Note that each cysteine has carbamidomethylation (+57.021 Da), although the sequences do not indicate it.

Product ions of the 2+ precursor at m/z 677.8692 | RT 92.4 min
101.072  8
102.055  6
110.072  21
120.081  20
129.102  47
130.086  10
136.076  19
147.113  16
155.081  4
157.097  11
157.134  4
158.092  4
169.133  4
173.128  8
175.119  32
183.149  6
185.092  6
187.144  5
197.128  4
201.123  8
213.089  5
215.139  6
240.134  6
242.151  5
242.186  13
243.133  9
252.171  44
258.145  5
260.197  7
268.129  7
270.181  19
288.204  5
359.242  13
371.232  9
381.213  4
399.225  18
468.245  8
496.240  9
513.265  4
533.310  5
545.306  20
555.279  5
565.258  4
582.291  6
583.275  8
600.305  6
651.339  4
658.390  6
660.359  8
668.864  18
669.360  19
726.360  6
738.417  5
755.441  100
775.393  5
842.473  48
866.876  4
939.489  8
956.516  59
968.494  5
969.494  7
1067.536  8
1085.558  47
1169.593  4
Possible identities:
1. (fo)-KLENSPLGEALR (85%)
2. other (15%)
PTMs: formylation on the N-terminus | Elemental formula: C58H99N17O20 | Monoisotopic mass: 1353.7252 Da | Share of listed intensity explained: 73% | Backbone bonds with an ion: 10 of 11 | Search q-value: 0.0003 | Organism: Mus musculus | Order not fixed by the main ion series: G8-E9
Peaks accounted for: 102.055 [immonium E] | 129.102 [a1] | 157.097 [b1] | 158.092 [y1-NH3] | 175.119 [y1] | 185.092 [SP internal] | 215.139 [LE-CO internal] | 242.186 [a2] | 243.133 [LE internal] | 252.171 [b2-H2O] | 270.181 [b2] | 288.204 [y2] | 359.242 [y3] | 371.232 [a3] | 381.213 [b3-H2O] | 399.225 [b3] | 468.245 [PLGEA internal] | 496.240 [b4-NH3] | 513.265 [b4] | 545.306 [y5] | 582.291 [b5-H2O] | 583.275 [b5-NH3] | 600.305 [b5] | 658.390 [y6] | 668.864 [precursor-H2O²⁺] | 669.360 [precursor-NH3²⁺] | 738.417 [y7-NH3] | 755.441 [y7] | 842.473 [y8] | 939.489 [y9-NH3] | 956.516 [y9] | 1067.536 [b10] | 1085.558 [y10]

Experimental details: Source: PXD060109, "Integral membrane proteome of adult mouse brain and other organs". Source organism: Mus musculus. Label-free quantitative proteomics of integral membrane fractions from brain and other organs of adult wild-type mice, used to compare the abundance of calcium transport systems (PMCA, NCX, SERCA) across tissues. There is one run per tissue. Sample details: genotype: wild type; material: heart; extract: integral membrane fraction (carbonate-extracted); time: adult. enzyme=trypsin.